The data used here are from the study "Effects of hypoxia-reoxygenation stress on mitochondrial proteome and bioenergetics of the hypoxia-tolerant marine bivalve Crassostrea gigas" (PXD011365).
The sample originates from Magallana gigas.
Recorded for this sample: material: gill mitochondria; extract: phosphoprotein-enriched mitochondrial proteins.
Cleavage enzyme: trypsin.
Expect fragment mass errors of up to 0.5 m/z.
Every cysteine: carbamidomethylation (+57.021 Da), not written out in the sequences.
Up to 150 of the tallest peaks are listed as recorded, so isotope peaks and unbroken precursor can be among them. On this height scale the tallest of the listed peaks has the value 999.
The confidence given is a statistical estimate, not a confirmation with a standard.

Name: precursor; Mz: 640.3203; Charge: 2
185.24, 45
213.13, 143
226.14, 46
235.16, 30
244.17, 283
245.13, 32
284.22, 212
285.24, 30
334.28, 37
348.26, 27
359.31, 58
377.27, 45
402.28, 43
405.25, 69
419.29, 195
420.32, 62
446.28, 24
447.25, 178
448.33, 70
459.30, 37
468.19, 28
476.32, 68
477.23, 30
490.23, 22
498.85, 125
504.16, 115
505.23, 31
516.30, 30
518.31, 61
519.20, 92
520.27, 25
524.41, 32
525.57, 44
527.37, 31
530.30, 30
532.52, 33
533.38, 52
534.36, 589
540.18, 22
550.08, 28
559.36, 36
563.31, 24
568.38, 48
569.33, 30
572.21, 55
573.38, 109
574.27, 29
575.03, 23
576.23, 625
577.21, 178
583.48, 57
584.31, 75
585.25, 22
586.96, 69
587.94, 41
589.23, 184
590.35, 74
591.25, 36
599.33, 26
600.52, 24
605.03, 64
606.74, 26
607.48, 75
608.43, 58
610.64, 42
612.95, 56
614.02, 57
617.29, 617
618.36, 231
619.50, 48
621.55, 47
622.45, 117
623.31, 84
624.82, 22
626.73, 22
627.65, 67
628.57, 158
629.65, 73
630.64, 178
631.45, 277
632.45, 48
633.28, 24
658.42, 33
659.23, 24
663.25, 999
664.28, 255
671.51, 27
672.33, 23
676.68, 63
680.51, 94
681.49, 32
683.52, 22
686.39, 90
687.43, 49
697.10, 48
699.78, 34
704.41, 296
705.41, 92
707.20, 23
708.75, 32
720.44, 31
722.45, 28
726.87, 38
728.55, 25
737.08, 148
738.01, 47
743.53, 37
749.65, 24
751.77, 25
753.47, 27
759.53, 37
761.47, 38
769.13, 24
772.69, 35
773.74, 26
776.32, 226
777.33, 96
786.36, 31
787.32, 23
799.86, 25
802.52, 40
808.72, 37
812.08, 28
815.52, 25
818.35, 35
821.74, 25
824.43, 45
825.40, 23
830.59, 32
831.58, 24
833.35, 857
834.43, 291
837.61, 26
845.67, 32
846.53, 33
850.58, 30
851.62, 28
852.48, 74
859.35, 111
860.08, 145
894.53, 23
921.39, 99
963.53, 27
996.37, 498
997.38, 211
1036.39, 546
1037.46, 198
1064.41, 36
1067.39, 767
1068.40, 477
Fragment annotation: 244.17 -> y2 +PK, 519.20 -> y4 +CD, 576.23 -> y5 +G, 663.25 -> y6 +S, 776.32 -> y7 +I, 833.35 -> y8 +G, 996.37 -> y9 +Y, 498.85 -> y9²⁺, 1067.39 -> y10 +A, 534.36 -> y10²⁺, 213.13 -> b2 +LV, 284.22 -> b3 +A, 447.25 -> b4 +Y, 504.16 -> b5 +G, 617.29 -> b6 +I, 704.41 -> b7 +S, 761.47 -> b8 +G, 921.39 -> b9 +C, 1036.39 -> b10 +D, 226.14 -> y2-H2O, 599.33 -> b6-H2O, 686.39 -> b7-H2O, 419.29 -> a4, 631.45 -> prec-H2O²⁺, 448.33 -> b4 13C, 505.23 -> b5 13C, 520.27 -> y4 13C, 577.21 -> y5 13C, 618.36 -> b6 13C, 664.28 -> y6 13C, 687.43 -> b7-H2O 13C, 705.41 -> b7 13C, 777.33 -> y7 13C, 834.43 -> y8 13C, 997.38 -> y9 13C, 1037.46 -> b10 13C, 1068.40 -> y10 13C
Candidate peptides: {"LVAYGISGCDPK": 0.99}
PTMs: only the fixed ones; Error: -1.4 ppm; Backbone bonds with an ion: 9 of 11; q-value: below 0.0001